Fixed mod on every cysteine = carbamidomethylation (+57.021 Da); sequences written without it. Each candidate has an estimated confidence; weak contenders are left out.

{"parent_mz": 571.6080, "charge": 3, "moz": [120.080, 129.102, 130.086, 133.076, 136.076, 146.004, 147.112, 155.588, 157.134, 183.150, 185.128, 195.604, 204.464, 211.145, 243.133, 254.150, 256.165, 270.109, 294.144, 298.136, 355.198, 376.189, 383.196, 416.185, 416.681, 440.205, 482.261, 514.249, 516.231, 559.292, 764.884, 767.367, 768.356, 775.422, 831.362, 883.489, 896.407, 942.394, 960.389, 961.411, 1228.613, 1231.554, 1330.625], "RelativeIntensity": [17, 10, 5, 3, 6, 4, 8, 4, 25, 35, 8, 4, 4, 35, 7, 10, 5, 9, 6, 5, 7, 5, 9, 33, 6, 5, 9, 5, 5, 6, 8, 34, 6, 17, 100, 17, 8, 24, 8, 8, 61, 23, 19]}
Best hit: GDPLVGTIEPSMHM[+15.9949]GR
Estimated confidence: fairly confident, 85%
Other candidates: GDPLVGTIEPSM[+15.9949]HMGR (doubtful, 5%)
The doubt is over which residue is modified.
Modifications: oxidation on M14
Calculated mass: 1711.8022 Da
Cleavages seen: 5 of 15
Protein: Exocyst complex component 2 (LOC113492860, A0A7E5VDK1)
Protein positions: 720-735
Species: Trichoplusia ni
Measured neutral mass: 1711.802 Da
Peak annotations (best match): 516.231 y(4); 831.362 y(7); 416.185 y(7)^2; 1231.554 y(11); 1330.625 y(12); 270.109 b(3); 383.196 b(4); 482.261 b(5); 767.367 y(7)-CH4SO; 896.407 y(8)-CH4SO; 942.394 y(8)-H2O; 355.198 a(4)

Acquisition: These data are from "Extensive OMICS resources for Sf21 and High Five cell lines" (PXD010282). Organisms in this study: Spodoptera frugiperda and Trichoplusia ni. Recorded for this sample: strain: High Five; material: cells; extract: tryptic peptides, high pH reversed-phase prefractionated; method: MaxQuant Andromeda peak list, HCD FTMS. Proteolytic enzyme: trypsin. Fragment m/z values are singly charged equivalents where a charge could be assigned, and as recorded otherwise.